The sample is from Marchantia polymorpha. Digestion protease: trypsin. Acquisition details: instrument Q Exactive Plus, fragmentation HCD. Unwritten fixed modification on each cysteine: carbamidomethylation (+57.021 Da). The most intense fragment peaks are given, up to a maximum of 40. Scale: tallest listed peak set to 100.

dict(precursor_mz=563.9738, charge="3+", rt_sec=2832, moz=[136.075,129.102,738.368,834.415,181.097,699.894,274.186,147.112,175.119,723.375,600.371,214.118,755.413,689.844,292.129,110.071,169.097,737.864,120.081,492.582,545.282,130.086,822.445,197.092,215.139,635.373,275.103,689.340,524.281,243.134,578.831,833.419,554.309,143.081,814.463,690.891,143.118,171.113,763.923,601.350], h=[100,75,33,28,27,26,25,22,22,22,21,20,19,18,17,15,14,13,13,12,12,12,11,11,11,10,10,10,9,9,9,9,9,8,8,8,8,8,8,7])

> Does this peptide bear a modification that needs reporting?
None.

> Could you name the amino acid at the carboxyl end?
K = lysine.

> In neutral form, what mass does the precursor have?
A neutral mass of 1688.900 Da follows from (m/z − 1.00728) × 3.

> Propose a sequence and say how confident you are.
{"YQELVDKDVPKVEK": "99%"}

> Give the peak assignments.
* 129.102 = y1-H2O
* 130.086 = y1-NH3
* 136.075 = Y immonium
* 147.112 = y1
* 275.103 = b2-NH3
* 292.129 = b2
* 578.831 = y10++
* 600.371 = y5
* 635.373 = y11++
* 690.891 = y12-H2O++
* 699.894 = y12++
* 755.413 = y13-NH3++
* 763.923 = y13++
* 814.463 = y7

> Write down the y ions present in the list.
y1, y5, y7, y10, y11, y12 and y13.

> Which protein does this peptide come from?
Pirin-like protein (Mp_5g19670, A0AAF6BK55), residues 216 to 229 (other genes whose proteins hold it: 1).